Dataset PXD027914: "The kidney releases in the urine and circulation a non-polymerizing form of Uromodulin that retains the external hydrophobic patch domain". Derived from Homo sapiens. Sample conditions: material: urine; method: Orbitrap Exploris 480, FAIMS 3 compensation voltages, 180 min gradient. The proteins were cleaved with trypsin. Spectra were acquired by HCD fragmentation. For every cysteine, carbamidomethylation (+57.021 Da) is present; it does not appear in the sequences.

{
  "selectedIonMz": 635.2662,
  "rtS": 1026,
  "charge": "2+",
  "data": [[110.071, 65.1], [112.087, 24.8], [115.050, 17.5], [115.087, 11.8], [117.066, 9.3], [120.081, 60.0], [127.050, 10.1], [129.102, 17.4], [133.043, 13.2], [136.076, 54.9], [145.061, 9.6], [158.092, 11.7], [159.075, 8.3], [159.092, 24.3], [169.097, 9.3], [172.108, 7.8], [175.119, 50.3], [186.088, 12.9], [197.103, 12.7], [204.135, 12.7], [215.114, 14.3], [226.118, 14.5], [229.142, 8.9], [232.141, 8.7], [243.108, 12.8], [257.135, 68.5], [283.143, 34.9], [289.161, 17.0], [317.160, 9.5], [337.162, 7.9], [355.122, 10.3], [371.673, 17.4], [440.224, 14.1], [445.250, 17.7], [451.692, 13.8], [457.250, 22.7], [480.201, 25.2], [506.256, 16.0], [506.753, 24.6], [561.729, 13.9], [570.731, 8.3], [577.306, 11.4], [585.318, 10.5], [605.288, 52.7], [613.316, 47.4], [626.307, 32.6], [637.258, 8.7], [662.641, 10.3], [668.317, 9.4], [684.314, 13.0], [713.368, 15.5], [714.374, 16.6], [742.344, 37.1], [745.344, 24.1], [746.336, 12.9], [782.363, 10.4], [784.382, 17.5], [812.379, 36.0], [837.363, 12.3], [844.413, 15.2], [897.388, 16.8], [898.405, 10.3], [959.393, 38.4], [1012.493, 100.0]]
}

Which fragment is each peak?
m/z 175.119: y1
m/z 232.141: y2
m/z 289.161: y3
m/z 445.250: y5
m/z 605.288: y6
m/z 742.344: y7
m/z 371.673: y7(2+)
m/z 451.692: y8(2+)
m/z 959.393: y9
m/z 480.201: y9(2+)
m/z 561.729: y10(2+)
m/z 158.092: y1-NH3
m/z 215.114: y2-NH3
m/z 283.143: a2
m/z 110.071: imm H
m/z 112.087: imm R-NH3
m/z 120.081: imm F
m/z 133.043: imm C(cam)
m/z 136.076: imm Y

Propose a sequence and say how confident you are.
FYGCHCGVGGR
Estimated probability: 99%

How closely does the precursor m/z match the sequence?
m/z (calc) = 635.2662; error = 0.0 ppm.

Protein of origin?
Phospholipase A2, membrane associated (PLA2G2A, P14555), residues 43 to 53.

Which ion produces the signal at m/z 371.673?
At m/z 371.673: y7(2+), corresponding to the last 7 residues (HCGVGGR), charge 2+.